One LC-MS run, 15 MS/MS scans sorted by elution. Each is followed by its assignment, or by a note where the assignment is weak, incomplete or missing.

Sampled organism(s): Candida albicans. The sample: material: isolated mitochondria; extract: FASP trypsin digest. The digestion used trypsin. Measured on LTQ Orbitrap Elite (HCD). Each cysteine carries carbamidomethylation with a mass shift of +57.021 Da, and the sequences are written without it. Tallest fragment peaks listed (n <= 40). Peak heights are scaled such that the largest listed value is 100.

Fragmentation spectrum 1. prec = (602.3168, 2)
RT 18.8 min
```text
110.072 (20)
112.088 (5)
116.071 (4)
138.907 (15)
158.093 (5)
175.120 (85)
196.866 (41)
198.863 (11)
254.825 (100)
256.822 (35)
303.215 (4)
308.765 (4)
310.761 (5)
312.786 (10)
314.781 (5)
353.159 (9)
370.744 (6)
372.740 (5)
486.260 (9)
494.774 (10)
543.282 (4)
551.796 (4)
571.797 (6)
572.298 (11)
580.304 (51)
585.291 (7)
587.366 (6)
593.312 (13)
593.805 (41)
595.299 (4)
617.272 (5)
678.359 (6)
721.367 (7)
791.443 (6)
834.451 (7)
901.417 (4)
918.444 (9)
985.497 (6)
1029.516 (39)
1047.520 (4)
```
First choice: TNHIEAVNKR with a sodium ion in place of a proton (+21.982 Da); the site is not settled, probability 90%
Peak annotations: 175.12 is y1, 303.22 is y2, 587.37 is y5, 494.77 is y8^2+, 551.80 is y9^2+, 353.16 is b3, 617.27 is b5, 901.42 is b8, 1029.52 is b9, 158.09 is y1-17, 721.37 is y6-17, 834.45 is y7-17, 486.26 is y8-17^2+, 543.28 is y9-17^2+, 593.31 is parent-18^2+, 593.81 is parent-17^2+, 110.07 is immonium H, 112.09 is immonium R-17

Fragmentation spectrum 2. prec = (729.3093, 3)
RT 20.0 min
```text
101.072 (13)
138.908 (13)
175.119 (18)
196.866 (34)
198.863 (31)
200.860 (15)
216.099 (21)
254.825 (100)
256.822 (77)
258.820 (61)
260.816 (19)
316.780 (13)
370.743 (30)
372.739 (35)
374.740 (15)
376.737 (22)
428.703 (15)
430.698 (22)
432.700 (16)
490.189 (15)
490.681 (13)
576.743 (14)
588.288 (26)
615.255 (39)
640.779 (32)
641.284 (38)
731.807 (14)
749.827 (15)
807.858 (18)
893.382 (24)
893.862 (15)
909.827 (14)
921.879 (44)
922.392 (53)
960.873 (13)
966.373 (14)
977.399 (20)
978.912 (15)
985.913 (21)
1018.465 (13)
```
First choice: TNQGGDDNVGSTSTNQGNNQR with a sodium ion in place of a proton (+21.982 Da) (unlocalised), probability 40%
Peak annotations: 175.12 is y1, 588.29 is y5, 1018.47 is y9, 893.38 is y17^2+, 921.88 is y18^2+, 985.91 is y19^2+, 216.10 is b2, 977.40 is y19-17^2+, 101.07 is immonium Q

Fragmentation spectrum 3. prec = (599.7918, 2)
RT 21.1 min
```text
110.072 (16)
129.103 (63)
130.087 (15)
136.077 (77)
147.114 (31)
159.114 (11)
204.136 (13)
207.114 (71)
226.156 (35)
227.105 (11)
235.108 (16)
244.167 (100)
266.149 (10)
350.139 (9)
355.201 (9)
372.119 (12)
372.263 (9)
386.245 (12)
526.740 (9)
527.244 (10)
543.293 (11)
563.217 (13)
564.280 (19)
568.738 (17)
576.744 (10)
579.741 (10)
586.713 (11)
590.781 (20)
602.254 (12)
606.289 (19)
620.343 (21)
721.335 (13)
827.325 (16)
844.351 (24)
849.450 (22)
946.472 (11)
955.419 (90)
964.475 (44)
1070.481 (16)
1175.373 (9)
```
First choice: AYDTQPEKPK and a sodium ion in place of a proton (+21.982 Da), position not fixed by the fragments, probability 90%
Peak annotations: 147.11 is y1, 244.17 is y2, 372.26 is y3, 620.34 is y5, 849.45 is y7, 964.48 is y8, 564.28 is y9^2+, 235.11 is b2, 350.14 is b3, 827.33 is b7, 955.42 is b8, 526.74 is b9^2+, 129.10 is y1-18, 130.09 is y1-17, 226.16 is y2-18, 946.47 is y8-18, 207.11 is a2, 136.08 is immonium Y, 527.24 is b9^2+ iso1

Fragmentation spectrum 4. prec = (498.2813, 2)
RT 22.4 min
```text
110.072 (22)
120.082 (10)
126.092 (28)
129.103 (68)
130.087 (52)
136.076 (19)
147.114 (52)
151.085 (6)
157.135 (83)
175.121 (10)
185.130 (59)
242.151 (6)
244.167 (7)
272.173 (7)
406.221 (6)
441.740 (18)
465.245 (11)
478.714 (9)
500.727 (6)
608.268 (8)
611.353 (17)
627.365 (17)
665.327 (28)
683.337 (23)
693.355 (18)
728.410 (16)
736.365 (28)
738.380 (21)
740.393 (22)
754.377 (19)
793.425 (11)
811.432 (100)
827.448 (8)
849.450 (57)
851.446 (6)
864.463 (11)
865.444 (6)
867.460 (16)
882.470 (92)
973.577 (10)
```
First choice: LAAESNLKK + a sodium ion in place of a proton (+21.982 Da) (site open), probability 90%
Peak annotations: 147.11 is y1, 740.39 is y6, 811.43 is y7, 406.22 is y7^2+, 882.47 is y8, 441.74 is y8^2+, 185.13 is b2, 608.27 is b6, 849.45 is b8, 129.10 is y1-18, 130.09 is y1-17, 793.43 is y7-18, 864.46 is y8-18, 865.44 is y8-17, 157.14 is a2

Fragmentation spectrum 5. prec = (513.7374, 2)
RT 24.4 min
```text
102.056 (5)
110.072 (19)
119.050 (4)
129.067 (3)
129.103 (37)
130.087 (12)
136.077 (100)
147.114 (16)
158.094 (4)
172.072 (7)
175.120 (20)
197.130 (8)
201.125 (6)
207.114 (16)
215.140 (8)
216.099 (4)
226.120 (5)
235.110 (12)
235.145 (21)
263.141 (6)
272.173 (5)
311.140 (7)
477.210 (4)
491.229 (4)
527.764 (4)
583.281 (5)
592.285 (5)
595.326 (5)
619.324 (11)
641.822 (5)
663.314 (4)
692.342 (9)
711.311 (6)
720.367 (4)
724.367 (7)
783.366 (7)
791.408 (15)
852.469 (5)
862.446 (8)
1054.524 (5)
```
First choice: NGYSGHTYK, probability 55%
Peak annotations: 147.11 is y1, 692.34 is y6, 172.07 is b2, 129.10 is y1-18, 130.09 is y1-17, 110.07 is immonium H, 136.08 is immonium Y

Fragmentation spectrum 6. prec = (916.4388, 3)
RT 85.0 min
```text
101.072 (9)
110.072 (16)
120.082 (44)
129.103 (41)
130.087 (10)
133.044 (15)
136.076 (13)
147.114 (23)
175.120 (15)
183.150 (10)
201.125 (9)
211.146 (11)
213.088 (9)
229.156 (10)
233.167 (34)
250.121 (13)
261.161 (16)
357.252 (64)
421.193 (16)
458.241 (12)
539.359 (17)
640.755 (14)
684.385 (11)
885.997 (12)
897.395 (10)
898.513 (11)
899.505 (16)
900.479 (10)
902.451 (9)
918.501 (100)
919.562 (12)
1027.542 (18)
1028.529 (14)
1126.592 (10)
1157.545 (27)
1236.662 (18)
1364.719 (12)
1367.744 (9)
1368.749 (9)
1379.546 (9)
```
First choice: YPNTDHHGNDEVPTIDELIKPADR selected as M+1, probability 20%; else YPN[+0.9840]TDHHGNDEVPTIDELIKPADR, probability 20%; else YPNTDHHGN[+0.9840]DEVPTIDELIKPADR, probability 20%
Peak annotations (top candidate): 175.12 is y1, 458.24 is y4, 1367.74 is y12, 684.39 is y12^2+, 640.76 is b11^2+, 1379.55 is b12, 110.07 is immonium H, 136.08 is immonium Y, 1368.75 is y12 iso1

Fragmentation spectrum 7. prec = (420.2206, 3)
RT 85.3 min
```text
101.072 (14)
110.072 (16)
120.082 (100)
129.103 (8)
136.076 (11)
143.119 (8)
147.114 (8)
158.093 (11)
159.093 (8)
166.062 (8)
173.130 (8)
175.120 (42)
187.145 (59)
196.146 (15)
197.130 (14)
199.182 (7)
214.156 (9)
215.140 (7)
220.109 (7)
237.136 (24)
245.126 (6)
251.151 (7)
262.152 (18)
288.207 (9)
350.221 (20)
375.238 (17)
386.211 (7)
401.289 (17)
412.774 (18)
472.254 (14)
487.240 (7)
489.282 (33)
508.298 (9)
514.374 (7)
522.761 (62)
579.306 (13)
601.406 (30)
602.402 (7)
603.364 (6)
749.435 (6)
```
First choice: TLASDGIAGLYR with a sodium ion in place of a proton (+21.982 Da); the site is not settled, probability 40%
Peak annotations: 175.12 is y1, 749.44 is y7, 487.24 is y9^2+, 522.76 is y10^2+, 579.31 is y11^2+, 215.14 is b2, 158.09 is y1-17, 197.13 is b2-18, 187.15 is a2, 136.08 is immonium Y

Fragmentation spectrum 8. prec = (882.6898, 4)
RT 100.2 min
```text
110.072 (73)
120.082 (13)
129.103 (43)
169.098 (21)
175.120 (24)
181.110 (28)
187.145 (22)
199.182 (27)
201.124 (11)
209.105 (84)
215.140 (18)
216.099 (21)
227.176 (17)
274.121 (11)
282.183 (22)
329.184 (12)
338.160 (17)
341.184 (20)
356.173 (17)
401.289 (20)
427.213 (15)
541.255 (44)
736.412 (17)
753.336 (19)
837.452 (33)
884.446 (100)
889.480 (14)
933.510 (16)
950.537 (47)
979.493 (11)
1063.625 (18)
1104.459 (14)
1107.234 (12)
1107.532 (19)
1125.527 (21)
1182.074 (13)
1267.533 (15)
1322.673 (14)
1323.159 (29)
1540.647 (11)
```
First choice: HAFANPDKPALICEADDEKDSHILTYGDLLR selected as M+3, probability 90%
Mods: only the fixed ones
Matched intensity: 66%
Backbone bonds with an ion: 12 of 30
Peak annotations: 175.12 is y1, 401.29 is y3, 837.45 is y7, 950.54 is y8, 1063.63 is y9, 1125.53 is y19^2+, 1182.07 is y20^2+, 209.11 is b2, 356.17 is b3, 427.21 is b4, 541.26 is b5, 753.34 is b7, 933.51 is y8-17, 338.16 is b3-18, 181.11 is a2, 169.10 is internal PA, 187.15 is internal LT-28, 199.18 is internal LI-28, 215.14 is internal LT, 227.18 is internal LI, 274.12 is internal IC, 282.18 is internal PAL, 341.18 is internal PDK, 110.07 is immonium H, 120.08 is immonium F

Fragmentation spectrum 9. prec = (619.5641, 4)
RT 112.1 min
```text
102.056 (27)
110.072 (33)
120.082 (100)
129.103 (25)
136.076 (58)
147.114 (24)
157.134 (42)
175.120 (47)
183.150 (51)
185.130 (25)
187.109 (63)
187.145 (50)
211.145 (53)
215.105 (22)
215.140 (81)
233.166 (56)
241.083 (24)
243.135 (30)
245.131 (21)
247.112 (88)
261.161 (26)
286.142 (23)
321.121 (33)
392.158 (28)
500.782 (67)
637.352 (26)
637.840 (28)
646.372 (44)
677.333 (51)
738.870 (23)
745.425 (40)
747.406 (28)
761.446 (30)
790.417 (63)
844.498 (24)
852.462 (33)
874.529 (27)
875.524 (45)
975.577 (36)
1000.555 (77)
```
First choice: DVAMPHLDKEFGATVTDPQVFR selected as M+2, probability 50%
Peak annotations: 175.12 is y1, 646.37 is y5, 215.11 is b2, 286.14 is b3, 187.11 is a2, 102.06 is immonium E, 110.07 is immonium H, 120.08 is immonium F

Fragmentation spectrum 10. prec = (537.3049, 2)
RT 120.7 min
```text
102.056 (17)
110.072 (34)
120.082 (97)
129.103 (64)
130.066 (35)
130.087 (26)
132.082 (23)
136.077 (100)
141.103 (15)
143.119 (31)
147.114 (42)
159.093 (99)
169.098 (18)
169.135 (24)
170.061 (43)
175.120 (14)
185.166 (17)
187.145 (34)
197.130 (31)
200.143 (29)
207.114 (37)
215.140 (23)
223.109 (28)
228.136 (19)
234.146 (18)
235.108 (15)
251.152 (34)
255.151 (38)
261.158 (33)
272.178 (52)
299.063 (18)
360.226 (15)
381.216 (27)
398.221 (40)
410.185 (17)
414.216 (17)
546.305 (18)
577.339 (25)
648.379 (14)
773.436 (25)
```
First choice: WLLNWVNK selected as M+1, probability 99%
Mods: none
Matched intensity: 30%
Backbone bonds with an ion: 5 of 7
Peak annotations: 147.11 is y1, 261.16 is y2, 360.23 is y3, 546.31 is y4, 773.44 is y6, 129.10 is y1-18, 130.09 is y1-17, 272.18 is a2, 414.22 is internal LNW, 159.09 is immonium W

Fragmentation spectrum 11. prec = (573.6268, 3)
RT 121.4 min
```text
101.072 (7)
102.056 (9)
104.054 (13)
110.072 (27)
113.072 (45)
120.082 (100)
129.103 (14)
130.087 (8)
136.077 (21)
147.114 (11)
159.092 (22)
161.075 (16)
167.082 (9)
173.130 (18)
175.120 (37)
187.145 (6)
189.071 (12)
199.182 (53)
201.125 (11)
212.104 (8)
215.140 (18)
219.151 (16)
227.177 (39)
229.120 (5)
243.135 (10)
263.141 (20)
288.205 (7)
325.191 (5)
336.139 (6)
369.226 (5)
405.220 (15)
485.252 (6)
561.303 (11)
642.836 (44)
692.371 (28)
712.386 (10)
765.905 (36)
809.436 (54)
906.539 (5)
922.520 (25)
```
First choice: GMFVYTGLSPEQVIR with a sodium ion in place of a proton (+21.982 Da); the site is not settled, probability 40%
Peak annotations: 175.12 is y1, 288.21 is y2, 561.30 is y10^2+, 642.84 is y11^2+, 692.37 is y12^2+, 765.91 is y13^2+, 189.07 is b2, 336.14 is b3, 161.08 is a2, 173.13 is internal LS-28, 201.13 is internal LS, 263.14 is internal VY, 101.07 is immonium Q, 104.05 is immonium M, 120.08 is immonium F, 136.08 is immonium Y

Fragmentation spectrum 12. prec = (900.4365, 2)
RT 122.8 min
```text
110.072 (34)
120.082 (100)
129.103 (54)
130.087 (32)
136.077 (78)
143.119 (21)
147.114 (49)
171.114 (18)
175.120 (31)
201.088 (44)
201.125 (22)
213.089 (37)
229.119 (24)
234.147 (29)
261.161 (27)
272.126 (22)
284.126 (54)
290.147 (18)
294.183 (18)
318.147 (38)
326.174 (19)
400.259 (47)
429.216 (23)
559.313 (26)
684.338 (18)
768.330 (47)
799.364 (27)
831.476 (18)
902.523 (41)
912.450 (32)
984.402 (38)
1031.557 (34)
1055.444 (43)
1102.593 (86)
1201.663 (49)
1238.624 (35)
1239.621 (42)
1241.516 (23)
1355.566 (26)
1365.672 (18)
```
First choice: IPDAYNNVIDFDQFK selected as M+1, probability 85%
Mods: none
Matched intensity: 36%
Backbone bonds with an ion: 7 of 14
Peak annotations: 147.11 is y1, 294.18 is y2, 684.34 is y5, 799.36 is y6, 912.45 is y7, 1239.62 is y10, 326.17 is b3, 129.10 is y1-18, 130.09 is y1-17, 284.13 is internal PDA, 120.08 is immonium F, 136.08 is immonium Y

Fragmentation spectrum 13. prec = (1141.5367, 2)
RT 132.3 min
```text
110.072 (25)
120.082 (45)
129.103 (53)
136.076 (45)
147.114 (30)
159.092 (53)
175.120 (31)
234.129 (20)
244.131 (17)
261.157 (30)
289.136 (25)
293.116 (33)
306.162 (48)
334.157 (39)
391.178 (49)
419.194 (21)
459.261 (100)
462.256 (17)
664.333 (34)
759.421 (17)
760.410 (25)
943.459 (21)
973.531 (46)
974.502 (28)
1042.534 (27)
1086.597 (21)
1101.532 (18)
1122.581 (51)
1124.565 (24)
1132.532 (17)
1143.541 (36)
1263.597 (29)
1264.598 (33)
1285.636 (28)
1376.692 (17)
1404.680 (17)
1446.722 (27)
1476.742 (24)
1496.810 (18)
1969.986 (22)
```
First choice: WFGVDFEDYPHQMGLPTNK selected as M+1, probability 90%
Mods: none
Matched intensity: 52%
Backbone bonds with an ion: 8 of 18
Peak annotations: 147.11 is y1, 261.16 is y2, 459.26 is y4, 760.41 is y7, 1122.58 is y10, 1285.64 is y11, 334.16 is b2, 391.18 is b3, 129.10 is y1-18, 244.13 is y2-17, 306.16 is a2, 419.19 is internal FGVD, 110.07 is immonium H, 120.08 is immonium F, 136.08 is immonium Y, 159.09 is immonium W

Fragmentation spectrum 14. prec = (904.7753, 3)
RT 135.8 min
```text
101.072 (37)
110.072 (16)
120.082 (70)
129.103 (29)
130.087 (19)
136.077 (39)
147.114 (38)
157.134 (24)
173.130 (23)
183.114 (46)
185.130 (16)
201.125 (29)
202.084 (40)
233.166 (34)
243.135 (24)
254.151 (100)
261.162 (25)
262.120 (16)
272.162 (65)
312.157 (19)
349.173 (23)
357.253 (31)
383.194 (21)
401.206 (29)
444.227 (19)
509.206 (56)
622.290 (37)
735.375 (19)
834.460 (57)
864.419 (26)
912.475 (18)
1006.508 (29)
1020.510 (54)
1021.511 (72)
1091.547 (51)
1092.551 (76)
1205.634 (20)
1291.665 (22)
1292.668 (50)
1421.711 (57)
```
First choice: IFQSMLQQQGQGADTAGDPFAQIMK selected as M+2, probability 55%
Peak annotations: 147.11 is y1, 834.46 is y7, 1006.51 is y9, 261.16 is b2, 129.10 is y1-18, 130.09 is y1-17, 233.17 is a2, 101.07 is immonium Q, 120.08 is immonium F

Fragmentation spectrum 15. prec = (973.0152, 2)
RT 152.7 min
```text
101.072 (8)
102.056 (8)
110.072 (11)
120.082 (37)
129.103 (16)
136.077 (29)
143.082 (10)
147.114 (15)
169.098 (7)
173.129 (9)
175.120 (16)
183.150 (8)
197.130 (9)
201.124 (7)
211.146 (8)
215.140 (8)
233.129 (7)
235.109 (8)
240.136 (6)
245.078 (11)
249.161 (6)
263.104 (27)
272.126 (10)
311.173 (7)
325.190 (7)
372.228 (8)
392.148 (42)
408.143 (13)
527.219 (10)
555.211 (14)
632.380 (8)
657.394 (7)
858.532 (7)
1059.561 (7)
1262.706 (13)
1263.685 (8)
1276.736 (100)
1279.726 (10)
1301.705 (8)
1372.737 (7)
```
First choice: FDEYIPASYLLSSAIVR selected as M+1, probability 90%
Mods: none
Matched intensity: 65%
Backbone bonds with an ion: 6 of 16
Peak annotations: 175.12 is y1, 632.38 is y6, 1276.74 is y12, 263.10 is b2, 392.15 is b3, 555.21 is b4, 235.11 is a2, 527.22 is a4, 169.10 is internal PA, 173.13 is internal LS-28, 183.15 is internal IP-28, 201.12 is internal LS, 211.15 is internal IP, 245.08 is internal DE, 408.14 is internal DEY, 102.06 is immonium E, 120.08 is immonium F, 136.08 is immonium Y